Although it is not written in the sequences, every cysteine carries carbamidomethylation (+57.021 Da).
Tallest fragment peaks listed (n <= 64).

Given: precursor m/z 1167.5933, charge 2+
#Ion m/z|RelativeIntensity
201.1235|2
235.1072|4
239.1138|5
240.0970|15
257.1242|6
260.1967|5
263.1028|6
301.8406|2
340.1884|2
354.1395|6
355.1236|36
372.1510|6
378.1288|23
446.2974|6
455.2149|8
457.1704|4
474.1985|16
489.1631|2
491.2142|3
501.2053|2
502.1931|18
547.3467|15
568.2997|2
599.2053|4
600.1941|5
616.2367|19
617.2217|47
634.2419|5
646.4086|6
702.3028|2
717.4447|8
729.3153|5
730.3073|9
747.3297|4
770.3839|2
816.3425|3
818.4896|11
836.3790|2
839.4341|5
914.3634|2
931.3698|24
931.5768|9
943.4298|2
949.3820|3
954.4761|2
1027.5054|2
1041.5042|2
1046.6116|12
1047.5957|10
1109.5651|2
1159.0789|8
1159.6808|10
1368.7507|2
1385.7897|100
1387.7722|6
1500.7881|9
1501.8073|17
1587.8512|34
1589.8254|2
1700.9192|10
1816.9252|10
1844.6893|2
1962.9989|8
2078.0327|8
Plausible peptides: {"QQDFDISDPEIDITAVTSVLK": "99%"}
PTMs: none
Explained intensity: 82%
Bonds covered: 15 of 20
Protein match: RhoGAP group protein (SMACR_00863, A0A8S9A0X1)
Species: Sordaria macrospora
Observed mass: 2333.172 Da
Stretches of unproven order: F4-D5, P9-E10, S18-V19, L20-K21
Fragment annotation: 201.1235 (IS internal), 235.1072 (DF-CO internal), 239.1138 (b2-H2O), 240.0970 (b2-NH3), 257.1242 (b2), 260.1967 (y2), 263.1028 (DF internal), 354.1395 (b3-H2O), 355.1236 (b3-NH3), 372.1510 (b3), 378.1288 (DFD internal), 446.2974 (y4), 491.2142 (DFDI internal), 501.2053 (b4-H2O), 502.1931 (b4-NH3), 547.3467 (y5), 616.2367 (b5-H2O), 617.2217 (b5-NH3), 634.2419 (b5), 646.4086 (y6), 717.4447 (y7), 729.3153 (b6-H2O), 730.3073 (b6-NH3), 747.3297 (b6), 816.3425 (b7-H2O), 818.4896 (y8), 931.3698 (b8-H2O), 931.5768 (y9), 949.3820 (b8), 1046.6116 (y10), 1159.0789 (parent-NH3 2+), 1159.6808 (y11), 1368.7507 (y13-NH3), 1385.7897 (y13), 1500.7881 (y14), 1587.8512 (y15), 1700.9192 (y16), 1962.9989 (y18), 2078.0327 (y19)

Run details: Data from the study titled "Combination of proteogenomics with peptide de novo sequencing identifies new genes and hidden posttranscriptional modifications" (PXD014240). Material from Sordaria macrospora was analysed. Sample details: strain: R19027 (wild type); genotype: wild type; genome: PRJNA391581; material: mycelium; time: 7 days; medium: BMM liquid medium; method: trypsin digestion, pH 8. Digestion was done with trypsin.